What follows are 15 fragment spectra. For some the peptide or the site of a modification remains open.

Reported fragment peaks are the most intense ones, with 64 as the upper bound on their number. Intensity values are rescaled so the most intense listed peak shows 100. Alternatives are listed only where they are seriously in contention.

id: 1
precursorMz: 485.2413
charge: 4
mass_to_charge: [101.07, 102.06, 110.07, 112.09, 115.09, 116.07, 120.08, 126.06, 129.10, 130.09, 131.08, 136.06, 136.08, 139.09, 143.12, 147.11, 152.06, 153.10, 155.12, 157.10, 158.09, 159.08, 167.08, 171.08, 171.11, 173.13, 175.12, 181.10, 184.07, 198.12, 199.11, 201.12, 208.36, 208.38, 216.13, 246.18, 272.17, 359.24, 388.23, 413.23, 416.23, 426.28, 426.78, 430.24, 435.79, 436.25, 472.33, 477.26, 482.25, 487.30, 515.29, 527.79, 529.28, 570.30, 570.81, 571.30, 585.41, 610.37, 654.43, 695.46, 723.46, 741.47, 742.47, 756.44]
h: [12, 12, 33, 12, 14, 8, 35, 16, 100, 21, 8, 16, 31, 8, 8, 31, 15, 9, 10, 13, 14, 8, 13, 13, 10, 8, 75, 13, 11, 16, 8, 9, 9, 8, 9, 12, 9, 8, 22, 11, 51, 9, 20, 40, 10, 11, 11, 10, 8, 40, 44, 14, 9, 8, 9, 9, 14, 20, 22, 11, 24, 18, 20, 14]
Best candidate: RTSAVPSSTGAS(ph)PTKPSAR - very high, 98%
Mods: phosphorylation on S12; Intensity explained: 31%; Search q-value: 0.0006; Protein: ELK domain-containing protein (NCU04826, Q7S6K9); Organism: Neurospora crassa
Labelled peaks: 112.09: Imm-R-NH3, 158.09: y1-NH3, 175.12: y1, 388.23: a4, 413.23: y8-H3PO4^2, 416.23: b4, 430.24: y4, 477.26: y10-H3PO4^2, 487.30: a5, 515.29: b5, 527.79: y11-H3PO4^2, 571.30: y12-H3PO4^2, 756.44: y7

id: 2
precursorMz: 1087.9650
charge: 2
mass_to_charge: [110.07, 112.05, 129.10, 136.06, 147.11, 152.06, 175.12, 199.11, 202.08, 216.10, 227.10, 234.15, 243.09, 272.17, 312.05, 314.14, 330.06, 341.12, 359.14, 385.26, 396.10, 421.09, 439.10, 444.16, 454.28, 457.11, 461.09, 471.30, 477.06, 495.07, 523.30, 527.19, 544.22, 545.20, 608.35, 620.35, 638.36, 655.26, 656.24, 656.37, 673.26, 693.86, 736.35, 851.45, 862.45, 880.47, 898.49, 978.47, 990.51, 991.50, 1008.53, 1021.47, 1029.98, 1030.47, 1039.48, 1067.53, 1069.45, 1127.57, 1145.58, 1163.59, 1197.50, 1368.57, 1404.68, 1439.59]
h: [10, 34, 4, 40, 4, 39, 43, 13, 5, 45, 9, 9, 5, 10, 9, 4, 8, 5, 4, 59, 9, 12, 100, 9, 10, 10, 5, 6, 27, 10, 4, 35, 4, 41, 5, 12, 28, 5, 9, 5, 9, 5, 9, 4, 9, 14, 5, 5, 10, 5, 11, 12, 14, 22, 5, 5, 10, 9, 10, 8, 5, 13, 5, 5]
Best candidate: (pyro)-QMSNTQSTAHQGNAPSS(ph)PLR - high, 95%
Mods: cyclisation to pyroglutamate on the N-terminus and phosphorylation on S17; Intensity explained: 37%; Protein: DNA replication licensing factor MCM4 (NCU02539, Q7SHS5); Organism: Neurospora crassa
Labelled peaks: 110.07: Imm-H, 175.12: y1, 385.26: y3, 444.16: b4, 454.28: y4-H3PO4, 527.19: b5-H2O, 545.20: b5, 638.36: y6-H3PO4, 655.26: b6-H2O, 656.24: b6-NH3, 673.26: b6, 736.35: y6, 880.47: y9-H3PO4, 1008.53: y10-H3PO4, 1069.45: b10, 1145.58: y11-H3PO4, 1197.50: b11, 1368.57: b13, 1404.68: y14-H3PO4, 1439.59: b14

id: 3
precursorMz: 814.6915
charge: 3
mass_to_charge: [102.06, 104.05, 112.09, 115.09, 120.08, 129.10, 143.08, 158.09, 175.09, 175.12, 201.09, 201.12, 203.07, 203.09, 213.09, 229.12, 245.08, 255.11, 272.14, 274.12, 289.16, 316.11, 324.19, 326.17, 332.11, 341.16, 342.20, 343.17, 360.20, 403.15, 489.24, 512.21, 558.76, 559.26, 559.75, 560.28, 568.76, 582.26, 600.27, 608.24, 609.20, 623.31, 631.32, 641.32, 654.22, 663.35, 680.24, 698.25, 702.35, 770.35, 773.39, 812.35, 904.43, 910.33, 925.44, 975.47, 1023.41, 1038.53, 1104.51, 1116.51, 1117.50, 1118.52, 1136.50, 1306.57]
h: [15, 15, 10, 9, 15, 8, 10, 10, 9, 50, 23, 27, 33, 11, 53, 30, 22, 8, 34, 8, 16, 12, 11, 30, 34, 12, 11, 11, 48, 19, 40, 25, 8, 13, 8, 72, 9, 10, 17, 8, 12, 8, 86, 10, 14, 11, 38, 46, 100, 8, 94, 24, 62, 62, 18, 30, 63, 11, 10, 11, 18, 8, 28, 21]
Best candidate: RDS(ph)STAPDLISDEAMAAAAEANR - moderate, 75%; else RDSS(ph)TAPDLISDEAMAAAAEANR - very low, 20%
The fragments leave the site open.
Protein: Protein SDA1 (NCU09488, Q7SBZ5); Organism: Neurospora crassa
Labelled peaks (top candidate): 102.06: Imm-E, 104.05: Imm-M, 112.09: Imm-R-NH3, 115.09: internal AA-CO, 143.08: internal AA, 158.09: y1-NH3, 175.09: internal AM-CO, 175.12: y1, 201.09: internal EA, 201.12: internal IS, 203.07: internal SD, 203.09: internal AM, 213.09: internal PD, 229.12: internal DL, 245.08: internal DE, 255.11: b2-NH3, 272.14: b2, 274.12: internal AMA, 289.16: y2, 316.11: internal DEA, 326.17: internal PDL, 332.11: internal SDE, 341.16: b3-H3PO4, 342.20: internal DLI, 360.20: y3, 403.15: internal SDEA, 489.24: y4, 512.21: b9^2, 559.75: b10-H2O^2, 560.28: y5, 568.76: b10^2, 600.27: b6-H3PO4, 609.20: b5-H2O, 631.32: y6, 641.32: internal PDLISD, 680.24: b6-H2O, 698.25: b6, 702.35: y7, 773.39: y8, 812.35: b8-H3PO4, 904.43: y9, 910.33: b8, 925.44: b9-H3PO4, 975.47: y10, 1023.41: b9, 1038.53: b10-H3PO4, 1104.51: y11, 1136.50: b10, 1306.57: y13

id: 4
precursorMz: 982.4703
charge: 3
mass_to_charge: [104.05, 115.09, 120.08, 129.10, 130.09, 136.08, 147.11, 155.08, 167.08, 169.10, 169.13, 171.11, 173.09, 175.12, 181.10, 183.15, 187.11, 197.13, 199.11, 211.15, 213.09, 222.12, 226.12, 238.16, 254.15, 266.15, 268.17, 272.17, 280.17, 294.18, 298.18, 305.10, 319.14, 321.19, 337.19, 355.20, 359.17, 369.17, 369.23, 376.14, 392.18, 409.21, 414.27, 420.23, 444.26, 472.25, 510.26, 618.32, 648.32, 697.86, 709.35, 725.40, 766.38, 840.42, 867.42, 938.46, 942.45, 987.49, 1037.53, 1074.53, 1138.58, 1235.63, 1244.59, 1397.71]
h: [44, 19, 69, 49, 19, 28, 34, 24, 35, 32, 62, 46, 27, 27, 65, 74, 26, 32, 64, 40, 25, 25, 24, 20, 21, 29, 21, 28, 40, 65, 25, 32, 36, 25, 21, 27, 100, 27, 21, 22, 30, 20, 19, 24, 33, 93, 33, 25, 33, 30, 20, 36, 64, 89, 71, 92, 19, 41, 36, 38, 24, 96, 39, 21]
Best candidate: SDRIPGVDFSTS(ph)PVATPTVATGAQTDFK - moderate, 75%; else SDRIPGVDFST(ph)SPVATPTVATGAQTDFK - very low, 15%; else SDRIPGVDFSTSPVAT(ph)PTVATGAQTDFK - very low, 10%
The fragments leave the site open.
Protein: AMP-activated protein kinase glycogen-binding domain-containing protein (NCU03870, V5IM39); Organism: Neurospora crassa
Labelled peaks (top candidate): 120.08: Imm-F, 129.10: y1-H2O, 130.09: y1-NH3, 147.11: y1, 155.08: internal PG, 169.13: internal PV-CO, 171.11: internal VA, 173.09: internal AT, 181.10: internal TP-H2O, 183.15: internal IP-CO, 197.13: internal PV, 199.11: internal TP, 211.15: internal IP, 254.15: internal PGV, 268.17: internal IPG, 280.17: internal PTV-H2O, 294.18: y2, 298.18: internal PTV, 359.17: b3, 392.18: y3-NH3, 409.21: y3, 444.26: a4, 472.25: b4, 510.26: y4, 618.32: y12^2, 709.35: y6, 725.40: b7, 766.38: y7, 840.42: b8, 867.42: y8, 938.46: y9, 987.49: b9, 1037.53: y10, 1074.53: b10, 1138.58: y11, 1235.63: y12, 1244.59: b12-H3PO4

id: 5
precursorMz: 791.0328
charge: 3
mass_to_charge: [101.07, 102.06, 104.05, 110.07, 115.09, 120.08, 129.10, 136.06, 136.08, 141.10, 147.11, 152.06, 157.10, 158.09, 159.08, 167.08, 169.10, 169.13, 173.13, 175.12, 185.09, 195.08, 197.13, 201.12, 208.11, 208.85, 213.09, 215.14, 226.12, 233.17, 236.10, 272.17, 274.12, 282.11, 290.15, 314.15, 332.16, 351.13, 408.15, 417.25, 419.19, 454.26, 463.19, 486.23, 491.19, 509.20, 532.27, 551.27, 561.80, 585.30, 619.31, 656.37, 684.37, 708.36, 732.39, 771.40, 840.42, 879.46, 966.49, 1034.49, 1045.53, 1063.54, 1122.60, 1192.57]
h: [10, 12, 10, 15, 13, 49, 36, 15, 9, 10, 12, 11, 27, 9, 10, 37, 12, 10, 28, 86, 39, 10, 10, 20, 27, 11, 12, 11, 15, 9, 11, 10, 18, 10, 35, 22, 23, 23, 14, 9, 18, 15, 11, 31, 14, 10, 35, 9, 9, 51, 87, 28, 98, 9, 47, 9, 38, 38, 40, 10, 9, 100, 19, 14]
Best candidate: AREEVVSS(ph)PDGTPSFISIEDR - high, 90%; else AREEVVSSPDGT(ph)PSFISIEDR - very low, 5%
The fragments leave the site open.
Mods: phosphorylation on S8; Intensity explained: 69%; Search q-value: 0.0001; Protein: Phosphoglycerate mutase family domain-containing protein (NCU01845, V5IN65); Organism: Neurospora crassa
Labelled peaks (top candidate): 102.06: Imm-E, 120.08: Imm-F, 157.10: internal PS-CO, 158.09: y1-NH3, 159.08: internal GT, 167.08: internal PS-H2O, 173.13: internal IS-CO, 175.12: y1, 185.09: internal PS, 201.12: internal IS, 213.09: internal PD, 290.15: y2, 314.15: internal PSF-H2O, 332.16: internal PSF, 419.19: y3, 486.23: b4, 532.27: y4, 585.30: b5, 619.31: y5, 656.37: a6, 684.37: b6, 732.39: y6, 771.40: b7, 840.42: b8-H3PO4, 879.46: y7, 966.49: y8, 1045.53: y9-H2O, 1063.54: y9

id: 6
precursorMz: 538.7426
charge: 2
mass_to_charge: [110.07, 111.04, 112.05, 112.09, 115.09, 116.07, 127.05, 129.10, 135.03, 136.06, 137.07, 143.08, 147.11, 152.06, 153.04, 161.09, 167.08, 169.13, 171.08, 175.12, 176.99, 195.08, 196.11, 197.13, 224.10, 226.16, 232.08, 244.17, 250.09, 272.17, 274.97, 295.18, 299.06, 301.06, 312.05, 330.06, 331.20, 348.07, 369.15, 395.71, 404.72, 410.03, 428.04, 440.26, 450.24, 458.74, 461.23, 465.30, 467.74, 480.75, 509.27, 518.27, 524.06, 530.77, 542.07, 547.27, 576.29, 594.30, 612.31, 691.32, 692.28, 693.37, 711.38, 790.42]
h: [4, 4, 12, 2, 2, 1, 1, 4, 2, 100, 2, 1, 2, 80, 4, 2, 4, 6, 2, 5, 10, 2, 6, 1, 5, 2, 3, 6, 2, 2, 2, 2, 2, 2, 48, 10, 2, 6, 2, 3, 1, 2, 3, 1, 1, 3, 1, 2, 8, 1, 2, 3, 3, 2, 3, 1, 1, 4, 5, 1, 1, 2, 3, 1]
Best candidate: TS(ph)PVGSHSPK - moderate, 70%; else T(ph)SPVGSHSPK - very low, 20%
The fragments leave the site open.
Protein: Mannose-1-phosphate guanyltransferase (NCU03548, Q1K4M0); Organism: Neurospora crassa
Labelled peaks (top candidate): 110.07: Imm-H, 129.10: y1-H2O, 147.11: y1, 171.08: b2-H3PO4, 226.16: y2-H2O, 244.17: y2, 331.20: y3, 395.71: y8-H2O^2, 404.72: y8^2, 450.24: y4-H2O, 594.30: y6-H2O, 612.31: y6, 693.37: y7-H2O, 711.38: y7, 790.42: y8-H2O

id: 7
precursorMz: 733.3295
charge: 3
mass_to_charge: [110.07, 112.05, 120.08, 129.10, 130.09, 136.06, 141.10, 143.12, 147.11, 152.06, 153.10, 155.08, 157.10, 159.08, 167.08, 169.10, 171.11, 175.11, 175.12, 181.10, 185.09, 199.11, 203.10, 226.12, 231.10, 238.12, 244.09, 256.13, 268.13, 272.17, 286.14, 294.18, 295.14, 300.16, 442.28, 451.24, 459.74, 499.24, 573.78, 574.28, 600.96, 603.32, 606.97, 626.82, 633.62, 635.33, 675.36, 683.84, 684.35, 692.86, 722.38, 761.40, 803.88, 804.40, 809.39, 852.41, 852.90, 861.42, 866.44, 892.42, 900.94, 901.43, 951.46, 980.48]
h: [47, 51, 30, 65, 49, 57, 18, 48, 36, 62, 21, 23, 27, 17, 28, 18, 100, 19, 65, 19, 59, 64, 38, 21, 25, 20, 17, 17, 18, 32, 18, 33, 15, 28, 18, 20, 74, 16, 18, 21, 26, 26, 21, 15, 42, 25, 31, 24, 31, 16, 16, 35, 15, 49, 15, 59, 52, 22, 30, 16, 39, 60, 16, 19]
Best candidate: TPTPPSTTSSGGRS(ph)PQEQFR - moderate, 80%; else TPTPPSTTSS(ph)GGRSPQEQFR - very low, 10%
The fragments leave the site open.
Protein: C6 transcription factor (NCU09804, Q7SDJ7); Organism: Neurospora crassa
Labelled peaks (top candidate): 120.08: Imm-F, 171.11: a2, 175.12: y1, 181.10: b2-H2O, 199.11: b2, 268.13: internal PST-H2O, 286.14: internal PST, 300.16: b3, 633.62: y17^3, 803.88: y15-H3PO4^2, 804.40: y6, 852.41: b9-H2O, 900.94: y17-H3PO4^2, 951.46: y18-H3PO4^2

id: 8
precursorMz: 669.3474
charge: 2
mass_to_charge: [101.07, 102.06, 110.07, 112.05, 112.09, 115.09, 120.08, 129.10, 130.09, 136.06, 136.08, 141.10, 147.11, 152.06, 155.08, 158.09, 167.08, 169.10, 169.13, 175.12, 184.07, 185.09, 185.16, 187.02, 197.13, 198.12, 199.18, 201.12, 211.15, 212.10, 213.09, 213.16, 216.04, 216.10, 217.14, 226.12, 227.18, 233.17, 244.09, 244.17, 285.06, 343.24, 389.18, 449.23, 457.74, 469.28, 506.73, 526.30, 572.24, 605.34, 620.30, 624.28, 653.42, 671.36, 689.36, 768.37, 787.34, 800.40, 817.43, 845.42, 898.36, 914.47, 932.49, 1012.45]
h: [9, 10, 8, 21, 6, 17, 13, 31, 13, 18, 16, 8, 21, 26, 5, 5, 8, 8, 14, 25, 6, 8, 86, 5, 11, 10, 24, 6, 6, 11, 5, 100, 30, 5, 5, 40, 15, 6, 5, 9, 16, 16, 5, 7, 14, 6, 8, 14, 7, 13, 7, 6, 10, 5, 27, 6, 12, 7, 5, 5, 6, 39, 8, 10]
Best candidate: VLIPQYGGS(ph)PVK - very high, 99%
Mods: phosphorylation on S9; Intensity explained: 60%; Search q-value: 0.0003; Protein: Chaperonin (NCU04334, Q7RX42); Organism: Neurospora crassa
Labelled peaks: 101.07: Imm-Q, 129.10: y1-H2O, 130.09: y1-NH3, 136.08: Imm-Y, 147.11: y1, 169.13: internal PV-CO, 185.16: a2, 197.13: internal PV, 198.12: internal PQ-CO, 199.18: internal LI-CO, 211.15: internal IP, 213.16: b2, 226.12: internal PQ, 227.18: internal LI, 343.24: y3, 389.18: internal PQY, 457.74: y9-H3PO4^2, 469.28: y5-H3PO4, 506.73: y9^2, 526.30: y6-H3PO4, 624.28: y6, 689.36: y7-H3PO4, 787.34: y7, 817.43: y8-H3PO4, 898.36: y8-NH3, 914.47: y9-H3PO4, 1012.45: y9

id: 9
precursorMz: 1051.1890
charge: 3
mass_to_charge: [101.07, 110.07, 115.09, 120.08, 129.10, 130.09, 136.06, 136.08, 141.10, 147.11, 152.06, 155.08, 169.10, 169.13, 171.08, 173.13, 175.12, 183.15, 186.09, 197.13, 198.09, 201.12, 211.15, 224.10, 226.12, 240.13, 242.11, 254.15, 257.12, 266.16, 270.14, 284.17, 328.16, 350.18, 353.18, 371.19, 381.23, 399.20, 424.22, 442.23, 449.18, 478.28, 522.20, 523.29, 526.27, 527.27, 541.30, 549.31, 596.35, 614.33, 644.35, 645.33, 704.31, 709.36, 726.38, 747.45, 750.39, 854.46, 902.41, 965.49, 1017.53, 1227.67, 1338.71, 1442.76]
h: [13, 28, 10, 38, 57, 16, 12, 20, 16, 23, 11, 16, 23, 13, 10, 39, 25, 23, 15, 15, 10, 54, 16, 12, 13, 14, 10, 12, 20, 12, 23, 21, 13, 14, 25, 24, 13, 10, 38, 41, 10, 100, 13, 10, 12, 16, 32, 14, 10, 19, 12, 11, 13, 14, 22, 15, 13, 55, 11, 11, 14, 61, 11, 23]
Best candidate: SLS(ph)TAVNAAANAASSLTVSQPIYPHAAPPHK - moderate, 75%; else SLST(ph)AVNAAANAASSLTVSQPIYPHAAPPHK - very low, 15%
The fragments leave the site open.
Protein: Kelch domain-containing protein-containing protein (pod-4, Q7SG00); Organism: Neurospora crassa
Labelled peaks (top candidate): 101.07: Imm-Q, 110.07: Imm-H, 129.10: y1-H2O, 130.09: y1-NH3, 136.08: Imm-Y, 141.10: internal AP-CO, 147.11: y1, 169.10: internal AP, 173.13: a2, 183.15: internal PI-CO, 186.09: internal NA, 201.12: b2, 211.15: internal PI, 226.12: internal QP, 240.13: internal AAP, 257.12: internal NAA, 266.16: y2-H2O, 270.14: b3-H3PO4, 284.17: y2, 328.16: internal NAAA, 371.19: b4-H3PO4, 381.23: y3, 442.23: b5-H3PO4, 478.28: y4, 522.20: b5-H2O, 541.30: b6-H3PO4, 549.31: y5, 614.33: y11^2, 726.38: b8-H3PO4, 854.46: y8, 1017.53: y9, 1227.67: y11, 1338.71: y12-NH3, 1442.76: y13

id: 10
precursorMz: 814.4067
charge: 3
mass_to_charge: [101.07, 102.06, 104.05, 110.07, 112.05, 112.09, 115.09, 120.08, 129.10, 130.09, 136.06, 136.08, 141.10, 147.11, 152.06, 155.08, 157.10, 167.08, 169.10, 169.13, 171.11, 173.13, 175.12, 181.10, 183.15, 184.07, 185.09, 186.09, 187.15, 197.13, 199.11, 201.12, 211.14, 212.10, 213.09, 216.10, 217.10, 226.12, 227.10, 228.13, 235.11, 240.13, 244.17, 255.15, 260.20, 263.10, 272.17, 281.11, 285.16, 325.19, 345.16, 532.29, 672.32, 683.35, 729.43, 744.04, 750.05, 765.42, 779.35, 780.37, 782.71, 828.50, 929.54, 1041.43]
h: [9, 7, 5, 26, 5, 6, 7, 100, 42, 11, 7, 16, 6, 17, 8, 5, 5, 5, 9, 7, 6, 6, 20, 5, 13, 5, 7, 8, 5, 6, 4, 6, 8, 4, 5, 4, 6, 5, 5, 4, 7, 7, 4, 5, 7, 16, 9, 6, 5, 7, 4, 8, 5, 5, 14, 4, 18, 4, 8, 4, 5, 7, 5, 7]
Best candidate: FDASYDRGEPLNFTVGQGQVIK - high, 90%
Mods: none; Intensity explained: 48%; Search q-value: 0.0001; Protein: FK506-binding protein 1A (fkr-2, P20080); Organism: Neurospora crassa
Labelled peaks: 101.07: Imm-Q, 102.06: Imm-E, 112.09: Imm-R-NH3, 120.08: Imm-F, 129.10: y1-H2O, 130.09: y1-NH3, 136.08: Imm-Y, 147.11: y1, 235.11: a2, 244.17: y4^2, 260.20: y2, 263.10: b2, 285.16: internal VGQ, 325.19: internal PLN, 729.43: y7, 765.42: y14^2, 828.50: y8, 929.54: y9, 1041.43: b9

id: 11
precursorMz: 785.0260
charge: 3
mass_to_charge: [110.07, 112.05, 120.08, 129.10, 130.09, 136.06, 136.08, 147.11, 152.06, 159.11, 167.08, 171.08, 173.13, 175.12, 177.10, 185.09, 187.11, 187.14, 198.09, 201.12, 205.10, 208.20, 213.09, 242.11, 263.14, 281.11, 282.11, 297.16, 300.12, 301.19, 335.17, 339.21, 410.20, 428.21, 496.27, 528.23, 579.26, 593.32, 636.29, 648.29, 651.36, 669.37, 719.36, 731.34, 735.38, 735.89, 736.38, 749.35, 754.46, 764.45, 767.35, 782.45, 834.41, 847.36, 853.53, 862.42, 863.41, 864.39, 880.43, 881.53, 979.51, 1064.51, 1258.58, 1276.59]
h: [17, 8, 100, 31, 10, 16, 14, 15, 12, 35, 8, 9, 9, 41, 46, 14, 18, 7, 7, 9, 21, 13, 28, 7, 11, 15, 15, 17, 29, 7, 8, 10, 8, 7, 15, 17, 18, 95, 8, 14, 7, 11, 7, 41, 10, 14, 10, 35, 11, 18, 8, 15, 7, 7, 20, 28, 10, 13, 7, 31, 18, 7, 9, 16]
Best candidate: RLS(ph)AASTIVPDSLDSS(ph)PPSHR - moderate, 75%; else RLS(ph)AASTIVPDSLDS(ph)SPPSHR - very low, 20%
The fragments leave the site open.
Protein: Histone deacetylase HosB (hda-4, Q7S8C9); Organism: Neurospora crassa
Labelled peaks (top candidate): 110.07: Imm-H, 175.12: y1, 282.11: internal PDS-H2O, 297.16: y5^2, 300.12: internal PDS, 339.21: b3-H3PO4, 496.27: y4, 528.23: internal PDSLD, 579.26: b5, 593.32: y5, 648.29: b6-H2O, 669.37: b7-H3PO4, 749.35: b7-H2O, 767.35: b7, 782.45: b8-H3PO4, 847.36: y7, 862.42: b8-H2O, 863.41: b8-NH3, 864.39: y8-H3PO4, 880.43: b8, 881.53: b9-H3PO4, 979.51: b9, 1064.51: y10-H3PO4, 1276.59: y12-H3PO4

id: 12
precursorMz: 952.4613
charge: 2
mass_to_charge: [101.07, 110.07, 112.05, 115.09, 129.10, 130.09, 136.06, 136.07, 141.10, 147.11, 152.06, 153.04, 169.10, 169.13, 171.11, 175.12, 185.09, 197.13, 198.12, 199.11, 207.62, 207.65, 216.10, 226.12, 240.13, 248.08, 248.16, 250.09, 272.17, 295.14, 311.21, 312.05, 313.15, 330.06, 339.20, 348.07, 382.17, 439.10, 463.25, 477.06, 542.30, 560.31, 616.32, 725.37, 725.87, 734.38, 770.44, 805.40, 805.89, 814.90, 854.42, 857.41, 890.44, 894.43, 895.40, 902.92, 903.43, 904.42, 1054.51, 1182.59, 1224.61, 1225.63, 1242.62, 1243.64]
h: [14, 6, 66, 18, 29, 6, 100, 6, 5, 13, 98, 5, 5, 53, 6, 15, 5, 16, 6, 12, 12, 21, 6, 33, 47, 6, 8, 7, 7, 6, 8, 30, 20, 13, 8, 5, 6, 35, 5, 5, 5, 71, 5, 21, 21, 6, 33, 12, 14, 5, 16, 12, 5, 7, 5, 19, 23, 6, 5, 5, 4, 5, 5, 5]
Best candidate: AAPVPQSSTS(ph)QPLPSQTK - very low, 30%; else AAPVPQSS(ph)TSQPLPSQTK - very low, 25%; else AAPVPQSST(ph)SQPLPSQTK - very low, 20%; else AAPVPQS(ph)STSQPLPSQTK - very low, 15%
The fragments leave the site open.
Protein: Cell division control protein 3 (NCU08297, V5IMG4); Organism: Neurospora crassa
Labelled peaks (top candidate): 101.07: Imm-Q, 115.09: a2, 129.10: y1-H2O, 130.09: y1-NH3, 147.11: y1, 240.13: b3, 248.16: y2, 295.14: internal PQS-H2O, 311.21: a4, 313.15: internal PQS, 339.20: b4, 542.30: y5-H2O, 560.31: y5, 734.38: y14-H3PO4^2, 770.44: y7

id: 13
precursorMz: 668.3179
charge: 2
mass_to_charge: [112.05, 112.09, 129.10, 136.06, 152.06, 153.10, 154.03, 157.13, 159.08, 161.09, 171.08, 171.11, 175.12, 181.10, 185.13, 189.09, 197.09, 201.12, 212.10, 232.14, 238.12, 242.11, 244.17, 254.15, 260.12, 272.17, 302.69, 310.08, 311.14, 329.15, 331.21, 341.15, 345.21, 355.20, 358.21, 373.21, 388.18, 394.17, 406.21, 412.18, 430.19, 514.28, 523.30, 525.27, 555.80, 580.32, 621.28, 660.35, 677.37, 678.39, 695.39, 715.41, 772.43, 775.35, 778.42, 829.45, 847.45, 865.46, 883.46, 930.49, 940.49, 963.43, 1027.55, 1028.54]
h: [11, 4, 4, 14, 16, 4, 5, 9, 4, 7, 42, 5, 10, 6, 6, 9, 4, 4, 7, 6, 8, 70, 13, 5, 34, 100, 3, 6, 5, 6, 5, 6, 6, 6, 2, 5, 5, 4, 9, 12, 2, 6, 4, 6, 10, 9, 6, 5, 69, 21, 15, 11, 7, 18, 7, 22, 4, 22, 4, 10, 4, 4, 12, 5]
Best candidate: TSALSTPGPAT(ph)PR - very high, 99%
Mods: phosphorylation on T11; Intensity explained: 57%; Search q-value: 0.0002; Protein: DNA 3'-5' helicase (NCU06438, Q7RYX9); Organism: Neurospora crassa
Labelled peaks: 112.09: Imm-R-NH3, 157.13: internal AL-CO, 159.08: internal SA, 161.09: a2, 171.08: b2-H2O, 175.12: y1, 185.13: internal AL, 189.09: b2, 201.12: internal LS, 242.11: b3-H2O, 260.12: b3, 272.17: y2, 345.21: a4, 373.21: b4, 388.18: y7^2, 430.19: y8-NH3^2, 523.30: y5-H3PO4, 580.32: y6-H3PO4, 621.28: y5, 677.37: y7-H3PO4, 775.35: y7, 778.42: y8-H3PO4, 883.46: b10, 963.43: y9

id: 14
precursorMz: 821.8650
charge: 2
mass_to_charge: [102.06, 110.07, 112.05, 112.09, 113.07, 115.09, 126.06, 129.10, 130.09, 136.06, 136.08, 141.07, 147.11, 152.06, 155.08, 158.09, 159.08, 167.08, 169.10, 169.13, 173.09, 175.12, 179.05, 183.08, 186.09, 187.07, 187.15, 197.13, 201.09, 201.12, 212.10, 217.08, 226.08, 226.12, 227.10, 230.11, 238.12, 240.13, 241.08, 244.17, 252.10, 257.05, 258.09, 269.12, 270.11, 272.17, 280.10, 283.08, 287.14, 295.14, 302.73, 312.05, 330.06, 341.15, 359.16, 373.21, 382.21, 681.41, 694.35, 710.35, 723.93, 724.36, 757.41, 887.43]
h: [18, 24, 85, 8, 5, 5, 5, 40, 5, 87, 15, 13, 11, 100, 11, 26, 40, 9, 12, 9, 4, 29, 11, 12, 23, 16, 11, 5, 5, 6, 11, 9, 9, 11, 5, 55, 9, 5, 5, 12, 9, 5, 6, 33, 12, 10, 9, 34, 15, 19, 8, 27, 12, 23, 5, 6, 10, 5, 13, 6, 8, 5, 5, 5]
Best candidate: NATIEEKTEAVEAS(ph)A - moderate, 65%; else NATIEEKT(ph)EAVEASA - very low, 25%
The fragments leave the site open.
Protein: Nuclear segregation protein (NCU05304, Q7S8Z6); Organism: Neurospora crassa
Labelled peaks (top candidate): 102.06: Imm-E, 158.09: a2, 159.08: y2-H3PO4, 186.09: b2, 230.11: y3-H3PO4, 257.05: y2, 269.12: b3-H2O, 270.11: b3-NH3, 287.14: b3, 359.16: y4-H3PO4, 382.21: b4-H2O, 887.43: b8

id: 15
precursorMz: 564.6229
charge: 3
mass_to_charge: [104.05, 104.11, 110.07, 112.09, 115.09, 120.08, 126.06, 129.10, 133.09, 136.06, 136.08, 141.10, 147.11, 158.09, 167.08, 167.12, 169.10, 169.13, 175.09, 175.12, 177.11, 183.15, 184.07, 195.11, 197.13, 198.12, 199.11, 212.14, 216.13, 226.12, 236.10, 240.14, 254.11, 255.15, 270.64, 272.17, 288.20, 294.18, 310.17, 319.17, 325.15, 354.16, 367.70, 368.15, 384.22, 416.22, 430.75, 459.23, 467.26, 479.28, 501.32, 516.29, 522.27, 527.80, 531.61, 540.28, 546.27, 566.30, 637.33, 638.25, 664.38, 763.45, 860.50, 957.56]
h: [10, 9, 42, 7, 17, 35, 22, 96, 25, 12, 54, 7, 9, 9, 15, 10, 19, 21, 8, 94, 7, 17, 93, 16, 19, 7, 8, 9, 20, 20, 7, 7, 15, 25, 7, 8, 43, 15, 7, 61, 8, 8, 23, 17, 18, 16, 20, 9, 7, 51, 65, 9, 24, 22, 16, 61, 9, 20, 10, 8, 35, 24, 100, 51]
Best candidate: SKSS(ph)PAPPPVYPTKR - low, 60%; else SKS(ph)SPAPPPVYPTKR - very low, 30%; else S(ph)KSSPAPPPVYPTKR - very low, 5%
The fragments leave the site open.
Protein: GTPase activating protein (NCU06362, Q7S9U4); Organism: Neurospora crassa
Labelled peaks (top candidate): 112.09: Imm-R-NH3, 136.08: Imm-Y, 141.10: internal PA-CO, 158.09: y1-NH3, 167.12: internal PP-CO, 169.10: internal PA, 169.13: internal PV-CO, 175.12: y1, 195.11: internal PP, 197.13: internal PV, 198.12: b2-H2O, 199.11: b2-NH3, 216.13: b2, 270.64: b6-H3PO4^2, 294.18: internal PPV, 319.17: b7-H3PO4^2, 367.70: b8-H3PO4^2, 368.15: b7^2, 416.22: b9-H3PO4^2, 430.75: y7^2, 479.28: y8^2, 501.32: y4, 527.80: y9^2, 540.28: b6-H3PO4, 637.33: b7-H3PO4, 638.25: b6, 664.38: y5, 763.45: y6, 860.50: y7, 957.56: y8

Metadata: organism=Neurospora crassa. The study asks how Neurospora crassa changes protein phosphorylation in the first minutes after sensing plant cell wall-related sugars. Sucrose-grown wild-type mycelium was starved briefly, then shifted for 2 min to D-galacturonic acid plus L-rhamnose, D-glucose, D-xylose, cellobiose or glucomannodextrins, or kept for 1 h without carbon, with 4 biological replicates. Global proteome and IMAC-enriched phosphoproteome were measured label-free. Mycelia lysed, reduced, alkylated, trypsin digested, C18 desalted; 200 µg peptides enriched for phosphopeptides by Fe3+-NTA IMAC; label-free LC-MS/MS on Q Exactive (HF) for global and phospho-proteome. Peptides were produced with trypsin as the protease.